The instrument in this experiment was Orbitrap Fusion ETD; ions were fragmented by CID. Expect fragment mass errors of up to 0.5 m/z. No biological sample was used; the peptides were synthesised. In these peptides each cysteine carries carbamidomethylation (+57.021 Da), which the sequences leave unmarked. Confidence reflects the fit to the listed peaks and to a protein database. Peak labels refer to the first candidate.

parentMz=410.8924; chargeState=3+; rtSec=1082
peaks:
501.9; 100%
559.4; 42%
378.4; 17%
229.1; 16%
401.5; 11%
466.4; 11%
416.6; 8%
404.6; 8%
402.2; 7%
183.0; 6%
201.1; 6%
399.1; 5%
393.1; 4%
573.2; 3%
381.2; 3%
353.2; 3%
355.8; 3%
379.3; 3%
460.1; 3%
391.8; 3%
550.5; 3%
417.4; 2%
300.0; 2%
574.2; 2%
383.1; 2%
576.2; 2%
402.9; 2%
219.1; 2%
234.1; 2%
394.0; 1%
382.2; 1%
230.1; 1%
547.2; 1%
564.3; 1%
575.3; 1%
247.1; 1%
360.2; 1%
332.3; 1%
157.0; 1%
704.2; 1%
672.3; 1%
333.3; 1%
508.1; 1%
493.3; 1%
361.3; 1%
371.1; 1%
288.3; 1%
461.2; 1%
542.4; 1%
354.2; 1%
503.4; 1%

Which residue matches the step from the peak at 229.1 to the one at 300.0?
Delta = 70.9; match: alanine (A) (residue mass 71.0).

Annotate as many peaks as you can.
501.9,y8^2+
559.4,y9^2+
229.1,b2
466.4,y7^2+
416.6,y6^2+
201.1,a2
381.2,b4-18
300.0,b3

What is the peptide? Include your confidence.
{"LDAVKQCQIR": 0.99}

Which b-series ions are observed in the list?
b2 and b3.

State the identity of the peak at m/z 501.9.
You are looking at y8^2+ at m/z 501.9, which corresponds to the last 8 residues (AVKQCQIR), charge 2+.

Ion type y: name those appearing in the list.
y6, y7, y8 and y9.

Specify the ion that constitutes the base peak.
m/z 501.9 is labelled y8^2+, which refers to the last 8 residues (AVKQCQIR), charge 2+.